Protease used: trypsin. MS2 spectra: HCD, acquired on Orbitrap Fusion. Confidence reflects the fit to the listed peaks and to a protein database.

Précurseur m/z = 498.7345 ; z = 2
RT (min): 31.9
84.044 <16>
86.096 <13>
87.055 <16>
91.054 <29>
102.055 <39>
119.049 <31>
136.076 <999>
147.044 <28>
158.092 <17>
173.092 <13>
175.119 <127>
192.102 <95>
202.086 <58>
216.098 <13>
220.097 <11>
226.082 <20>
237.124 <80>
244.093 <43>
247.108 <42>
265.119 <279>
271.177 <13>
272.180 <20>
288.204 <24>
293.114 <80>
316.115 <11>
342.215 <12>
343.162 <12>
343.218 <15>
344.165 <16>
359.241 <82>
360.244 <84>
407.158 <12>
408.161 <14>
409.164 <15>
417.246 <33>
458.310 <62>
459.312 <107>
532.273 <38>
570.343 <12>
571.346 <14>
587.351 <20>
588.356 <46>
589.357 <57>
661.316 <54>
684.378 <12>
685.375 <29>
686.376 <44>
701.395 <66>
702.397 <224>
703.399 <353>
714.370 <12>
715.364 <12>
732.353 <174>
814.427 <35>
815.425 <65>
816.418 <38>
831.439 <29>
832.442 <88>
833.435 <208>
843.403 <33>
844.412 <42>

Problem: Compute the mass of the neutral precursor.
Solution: By the relation M = (m/z − 1.00728) × 2, M is 995.454 Da.

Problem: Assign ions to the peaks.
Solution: 175.119 [y1], 417.246 [y3], 532.273 [y4], 661.316 [y5], 732.353 [y6], 265.119 [b2], 158.092 [y1-NH3], 247.108 [b2-H2O], 237.124 [a2], 173.092 [TA internal], 316.115 [AED internal], 84.044 [Imm-E-H2O], 86.096 [Imm-L/I], 102.055 [Imm-E], 136.076 [Imm-Y]

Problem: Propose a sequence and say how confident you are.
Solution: YTAEDLER
Assignment confidence: 0.98
Looks chimeric with: YENEVALR, 2+, precursor 497.25. Ions: 288.204 [y2], 293.114 [b2], 359.241 [y3], 407.158 [b3], 458.310 [y4], 587.351 [y5], 701.395 [y6]